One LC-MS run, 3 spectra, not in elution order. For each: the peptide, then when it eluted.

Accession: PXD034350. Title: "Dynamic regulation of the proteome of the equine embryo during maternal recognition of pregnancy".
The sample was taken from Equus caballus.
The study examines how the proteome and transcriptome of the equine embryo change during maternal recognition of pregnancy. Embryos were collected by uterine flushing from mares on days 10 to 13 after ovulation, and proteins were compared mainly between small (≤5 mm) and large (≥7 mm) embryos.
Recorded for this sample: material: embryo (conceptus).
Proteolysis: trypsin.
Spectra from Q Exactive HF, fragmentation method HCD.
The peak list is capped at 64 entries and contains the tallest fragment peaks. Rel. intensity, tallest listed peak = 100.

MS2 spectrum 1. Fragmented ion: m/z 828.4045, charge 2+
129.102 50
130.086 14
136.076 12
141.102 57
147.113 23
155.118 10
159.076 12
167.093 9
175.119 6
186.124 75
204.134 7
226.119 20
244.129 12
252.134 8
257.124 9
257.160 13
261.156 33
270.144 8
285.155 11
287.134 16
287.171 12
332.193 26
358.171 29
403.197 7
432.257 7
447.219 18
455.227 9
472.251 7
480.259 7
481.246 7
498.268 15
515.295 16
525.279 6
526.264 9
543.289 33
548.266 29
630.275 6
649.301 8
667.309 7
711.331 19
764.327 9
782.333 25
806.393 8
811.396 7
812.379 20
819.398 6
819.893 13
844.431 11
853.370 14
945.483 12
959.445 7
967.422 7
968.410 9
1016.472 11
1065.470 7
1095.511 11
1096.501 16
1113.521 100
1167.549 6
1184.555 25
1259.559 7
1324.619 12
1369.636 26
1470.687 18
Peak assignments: y1 = 147.113, y2 = 261.156, y3 = 332.193, y4 = 447.219, y5 = 548.266, y6 = 711.331, y7 = 812.379, y8 = 959.445, y9 = 1016.472, y10 = 1113.521, y11 = 1184.555, y13 = 1369.636, y14 = 1470.687, b1 = 186.124, b2 = 287.171, b4 = 472.251, b5 = 543.289, b8 = 844.431, b9 = 945.483, b12 = 1324.619, y1-H2O = 129.102, y1-NH3 = 130.086, y2-NH3 = 244.129, y10-H2O = 1095.511, y10-NH3 = 1096.501, b2-NH3 = 270.144, b4-NH3 = 455.227, b5-H2O = 525.279, b5-NH3 = 526.264, a5 = 515.295, precursor-H2O 2+ = 819.398, precursor-NH3 2+ = 819.893, internal TG = 159.076, internal APG = 226.119, internal GQA = 257.124, internal TGQ = 287.134, internal TGQA = 358.171, internal PGFT = 403.197, internal PGFTYT = 667.309, imm(Y) = 136.076
Proposed peptide: [+57.0215]-KTGQAPGFTYTDANK
Probability: 0.90
Recorded at 26.6 min

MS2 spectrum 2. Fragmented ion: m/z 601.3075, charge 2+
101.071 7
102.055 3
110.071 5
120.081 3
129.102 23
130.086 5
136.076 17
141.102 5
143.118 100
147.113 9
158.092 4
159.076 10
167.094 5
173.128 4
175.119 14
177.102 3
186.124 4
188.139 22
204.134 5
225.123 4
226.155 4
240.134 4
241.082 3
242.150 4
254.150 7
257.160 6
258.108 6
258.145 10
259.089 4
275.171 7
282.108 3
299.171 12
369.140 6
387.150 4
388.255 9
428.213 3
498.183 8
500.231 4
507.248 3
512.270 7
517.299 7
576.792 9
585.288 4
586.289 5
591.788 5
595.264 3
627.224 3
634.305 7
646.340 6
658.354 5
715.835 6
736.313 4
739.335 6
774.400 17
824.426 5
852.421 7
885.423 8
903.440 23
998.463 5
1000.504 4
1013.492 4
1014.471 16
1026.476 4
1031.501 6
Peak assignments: y1 = 147.113, y2 = 275.171, y3 = 388.255, y4 = 517.299, y5 = 646.340, y7 = 774.400, y8 = 903.440, y9 = 1031.501, b2 = 299.171, b3 = 428.213, y1-H2O = 129.102, y1-NH3 = 130.086, y2-H2O = 257.160, y2-NH3 = 258.145, y8-H2O = 885.423, y9-H2O = 1013.492, y9-NH3 = 1014.471, y9-H2O 2+ = 507.248, a1 = 143.118, internal LQ = 242.150, internal QE = 258.108, internal EGAE = 387.150, internal EELQ = 500.231, imm(Q) = 101.071, imm(E) = 102.055
Proposed peptide: [+57.0215]-IQEGAEELQK
Probability: 0.90
Recorded at 26.1 min

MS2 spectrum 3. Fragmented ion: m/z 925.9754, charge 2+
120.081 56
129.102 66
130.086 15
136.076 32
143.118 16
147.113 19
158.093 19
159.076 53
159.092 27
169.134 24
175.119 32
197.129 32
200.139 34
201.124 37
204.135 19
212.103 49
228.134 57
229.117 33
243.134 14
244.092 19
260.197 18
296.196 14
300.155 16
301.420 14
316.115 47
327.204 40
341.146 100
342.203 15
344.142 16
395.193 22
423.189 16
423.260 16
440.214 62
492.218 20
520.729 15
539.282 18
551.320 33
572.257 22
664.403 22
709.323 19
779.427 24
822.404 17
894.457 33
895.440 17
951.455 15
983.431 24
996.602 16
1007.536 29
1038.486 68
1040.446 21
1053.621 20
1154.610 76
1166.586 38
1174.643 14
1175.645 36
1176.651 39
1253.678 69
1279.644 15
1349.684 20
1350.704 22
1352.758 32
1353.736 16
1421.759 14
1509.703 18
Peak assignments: y1 = 147.113, y2 = 260.197, y3 = 423.260, y5 = 551.320, y6 = 664.403, y7 = 779.427, y8 = 894.457, y9 = 1007.536, y10 = 1154.610, y11 = 1253.678, b2 = 159.076, y1-H2O = 129.102, y1-NH3 = 130.086, a3 = 228.134, internal PNE = 341.146, internal LDD = 344.142, internal PNEV = 440.214, internal PNEVV = 539.282, imm(F) = 120.081, imm(Y) = 136.076
Proposed peptide: ASPNEVVFLDDIGAYLK
Probability: 0.99
Recorded at 48.2 min